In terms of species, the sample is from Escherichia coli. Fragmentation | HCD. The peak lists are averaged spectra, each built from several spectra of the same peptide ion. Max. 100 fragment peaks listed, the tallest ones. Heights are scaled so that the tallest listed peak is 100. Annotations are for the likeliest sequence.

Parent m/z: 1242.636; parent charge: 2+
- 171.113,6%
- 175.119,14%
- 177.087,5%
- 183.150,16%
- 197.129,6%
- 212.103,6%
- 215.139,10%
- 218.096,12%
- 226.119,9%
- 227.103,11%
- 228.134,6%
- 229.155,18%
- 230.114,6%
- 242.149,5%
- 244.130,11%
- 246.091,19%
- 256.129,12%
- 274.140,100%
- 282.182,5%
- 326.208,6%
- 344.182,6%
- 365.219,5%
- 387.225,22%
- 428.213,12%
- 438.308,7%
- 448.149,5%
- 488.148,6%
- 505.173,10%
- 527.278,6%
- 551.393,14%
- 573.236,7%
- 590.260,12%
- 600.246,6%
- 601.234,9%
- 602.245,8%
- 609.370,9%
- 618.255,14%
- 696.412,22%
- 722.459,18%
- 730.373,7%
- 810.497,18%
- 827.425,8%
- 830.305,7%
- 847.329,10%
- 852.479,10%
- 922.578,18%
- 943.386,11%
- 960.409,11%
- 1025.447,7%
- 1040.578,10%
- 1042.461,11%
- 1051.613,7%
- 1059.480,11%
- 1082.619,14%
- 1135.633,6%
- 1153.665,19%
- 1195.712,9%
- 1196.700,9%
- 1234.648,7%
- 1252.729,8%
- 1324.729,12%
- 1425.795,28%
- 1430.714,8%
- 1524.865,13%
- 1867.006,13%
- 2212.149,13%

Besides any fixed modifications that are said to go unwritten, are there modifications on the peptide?
No, nothing to report.

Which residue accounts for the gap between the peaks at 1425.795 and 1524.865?
For a gap of 99.070, the match is valine (V), with residue mass 99.068.

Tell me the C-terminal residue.
S (serine).

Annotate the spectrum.
171.113: int. GI, 177.087: y2, 218.096: a2, 228.134: int. IN, 246.091: b2, 256.129: y3-H2O, 274.140: y3, 282.182: int. IPA, 344.182: int. TEL, 387.225: y4, 438.308: int. KPLV, 448.149: b4, 488.148: b5-NH3, 505.173: b5, 590.260: a6, 600.246: b6-H2O, 601.234: b6-NH3, 618.255: b6, 830.305: b8-NH3, 847.329: b8, 943.386: b9-NH3, 960.409: b9, 1042.461: b10-NH3, 1059.480: b10, 1082.619: y11, 1195.712: y12, 1196.700: y12 isotope, 1425.795: y14, 1524.865: y15, 1867.006: y18

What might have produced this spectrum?
NMSDGINDLVTELSGNKPLVIPAS 0.99